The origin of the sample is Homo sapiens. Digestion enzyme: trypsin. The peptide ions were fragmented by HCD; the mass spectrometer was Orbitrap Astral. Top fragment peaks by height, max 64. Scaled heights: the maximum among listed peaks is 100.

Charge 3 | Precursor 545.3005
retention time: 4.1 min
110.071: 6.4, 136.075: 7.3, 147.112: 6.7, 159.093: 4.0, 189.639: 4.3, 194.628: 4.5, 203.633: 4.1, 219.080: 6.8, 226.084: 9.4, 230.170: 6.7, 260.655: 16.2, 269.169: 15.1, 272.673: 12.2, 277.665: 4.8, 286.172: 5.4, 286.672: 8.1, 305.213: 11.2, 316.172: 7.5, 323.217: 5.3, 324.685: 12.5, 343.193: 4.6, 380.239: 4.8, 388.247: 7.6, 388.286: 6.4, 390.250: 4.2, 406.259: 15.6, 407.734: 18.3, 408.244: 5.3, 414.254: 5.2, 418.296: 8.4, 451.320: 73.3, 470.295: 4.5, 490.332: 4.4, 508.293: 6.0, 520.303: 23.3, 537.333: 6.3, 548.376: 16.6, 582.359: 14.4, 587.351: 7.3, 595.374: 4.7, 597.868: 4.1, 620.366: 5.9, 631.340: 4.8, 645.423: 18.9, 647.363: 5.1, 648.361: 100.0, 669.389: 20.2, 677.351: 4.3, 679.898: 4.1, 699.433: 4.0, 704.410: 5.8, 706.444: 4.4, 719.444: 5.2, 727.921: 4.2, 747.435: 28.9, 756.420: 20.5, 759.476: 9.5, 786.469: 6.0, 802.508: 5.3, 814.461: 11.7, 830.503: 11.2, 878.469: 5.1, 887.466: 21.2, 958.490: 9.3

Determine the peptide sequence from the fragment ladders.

Precursor: m/z 545.3005; charge: 3+; neutral mass: 1632.880 Da.

From the C-terminus, the y series, with water plus one proton (19.018) as its origin:
y1 451.320: +432.302 = K(+304.21)
y2 582.359: +131.039 = M
y3 669.389: +87.030 = S
y4 756.420: +87.031 = S
y5 887.466: +131.046 = M
MH+ - last y ion: 746.42 = a stretch of undetermined residues

Reading from the N-terminal end, the b series starts at a proton (1.007):
b1 406.259: +405.252 = T with the terminal +304.21
b2 520.303: +114.044 = N
b3 648.361: +128.058 = Q
b4 747.435: +99.074 = V
b5 878.469: +131.034 = M

The peptide that matches is [TMTpro]-TNQVMSSMK[TMTpro], with a calculated mass of 1632.882 Da.

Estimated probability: 99%
Marked peaks:
- MS internal, 219.080
- tag ion, 305.213
- b1, 406.259
- y1, 451.320
- b2, 520.303
- y2, 582.359
- a3, 620.366
- b3-NH3, 631.340
- b3, 648.361
- y3, 669.389
- b4, 747.435
- y4, 756.420
- b5, 878.469
- y5, 887.466